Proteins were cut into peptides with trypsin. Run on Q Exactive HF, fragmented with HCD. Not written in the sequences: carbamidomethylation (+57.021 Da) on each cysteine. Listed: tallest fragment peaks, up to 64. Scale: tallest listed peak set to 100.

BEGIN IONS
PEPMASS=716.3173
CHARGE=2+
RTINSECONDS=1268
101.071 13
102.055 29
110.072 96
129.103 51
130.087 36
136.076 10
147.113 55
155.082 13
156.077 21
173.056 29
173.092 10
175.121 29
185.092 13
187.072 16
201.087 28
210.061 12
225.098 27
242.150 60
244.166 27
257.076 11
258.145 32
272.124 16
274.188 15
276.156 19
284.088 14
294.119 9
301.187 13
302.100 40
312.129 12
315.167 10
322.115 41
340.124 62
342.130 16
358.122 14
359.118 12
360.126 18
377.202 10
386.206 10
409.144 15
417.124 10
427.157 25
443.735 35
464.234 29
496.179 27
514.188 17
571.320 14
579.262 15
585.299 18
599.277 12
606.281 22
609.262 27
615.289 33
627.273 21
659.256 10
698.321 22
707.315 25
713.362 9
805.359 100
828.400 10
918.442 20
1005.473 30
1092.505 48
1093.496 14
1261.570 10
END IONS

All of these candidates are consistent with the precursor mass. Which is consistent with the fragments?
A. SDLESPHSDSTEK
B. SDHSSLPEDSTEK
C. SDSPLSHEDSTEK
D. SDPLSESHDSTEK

B.

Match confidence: high, 99%
Peak labels:
| m/z | ion |
|---|---|
| 147.11 | y1 |
| 276.16 | y2 |
| 377.20 | y3 |
| 464.23 | y4 |
| 579.26 | y5 |
| 805.36 | y7 |
| 918.44 | y8 |
| 1005.47 | y9 |
| 1092.51 | y10 |
| 615.29 | y11^2+ |
| 340.12 | b3 |
| 427.16 | b4 |
| 514.19 | b5 |
| 627.27 | b6 |
| 129.10 | y1-H2O |
| 130.09 | y1-NH3 |
| 258.15 | y2-H2O |
| 606.28 | y11-H2O^2+ |
| 322.12 | b3-H2O |
| 409.14 | b4-H2O |
| 496.18 | b5-H2O |
| 609.26 | b6-H2O |
| 312.13 | a3 |
| 599.28 | a6 |
| 707.32 | parent-H2O^2+ |
| 225.10 | int. HS |
| 342.13 | int. PED |
| 659.26 | int. PEDSTE |
| 102.06 | E immonium |
| 110.07 | H immonium |